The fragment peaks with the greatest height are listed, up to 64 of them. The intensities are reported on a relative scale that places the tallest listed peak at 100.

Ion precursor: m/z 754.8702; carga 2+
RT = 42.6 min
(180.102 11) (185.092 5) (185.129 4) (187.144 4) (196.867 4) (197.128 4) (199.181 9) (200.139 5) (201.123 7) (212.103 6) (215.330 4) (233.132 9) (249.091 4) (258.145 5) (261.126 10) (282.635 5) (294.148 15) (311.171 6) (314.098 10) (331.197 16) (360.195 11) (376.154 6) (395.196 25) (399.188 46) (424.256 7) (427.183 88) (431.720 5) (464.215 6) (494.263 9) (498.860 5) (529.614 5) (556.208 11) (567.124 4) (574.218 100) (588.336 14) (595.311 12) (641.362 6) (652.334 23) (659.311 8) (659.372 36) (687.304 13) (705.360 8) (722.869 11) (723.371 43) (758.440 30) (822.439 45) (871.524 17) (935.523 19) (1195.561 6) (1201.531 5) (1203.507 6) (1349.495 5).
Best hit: [Gln->pyro-Glu]-QSDLM[Oxidation]IVAGTVTM[Oxidation]K (confidence 0.99)
Theoretical neutral mass: 1507.7262 Da; Matched intensity: 84%; Cleavages seen: 10 of 13; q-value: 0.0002; Protein match: NADH-quinone oxidoreductase subunit B (nuoB, Q8KEC2); Protein's organism: Chlorobaculum tepidum; Measured neutral mass: 1507.726 Da
Interpreted peaks:
294.15	y2 +M[Oxidation]K
395.20	y3 +T
494.26	y4 +V
595.31	y5 +T
652.33	y6 +G
723.37	y7 +A
822.44	y8 +V
935.52	y9 +I
314.10	b3 +[Gln->pyro-Glu]-QSD
427.18	b4 +L
574.22	b5 +M[Oxidation]
687.30	b6 +I
331.20	y3-CH4SO
588.34	y6-CH4SO
659.37	y7-CH4SO
705.36	y7-H2O
758.44	y8-CH4SO
871.52	y9-CH4SO
556.21	b5-H2O
399.19	a4
659.31	a6
722.87	parent-CH4SO++
201.12	TV internal
233.13	LM[Oxidation]-CO internal
249.09	TM[Oxidation] internal
258.15	GTV internal
261.13	LM[Oxidation] internal
360.20	M[Oxidation]IV internal
376.15	DLM[Oxidation] internal

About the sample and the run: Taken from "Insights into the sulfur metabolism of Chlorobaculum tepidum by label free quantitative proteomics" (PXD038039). Sample organism: Chlorobaculum tepidum TLS. Recorded for this sample: material: extracellular sulfur globules; time: 40 hours post incubation. Digestion protease: trypsin. Fragmentation used: HCD.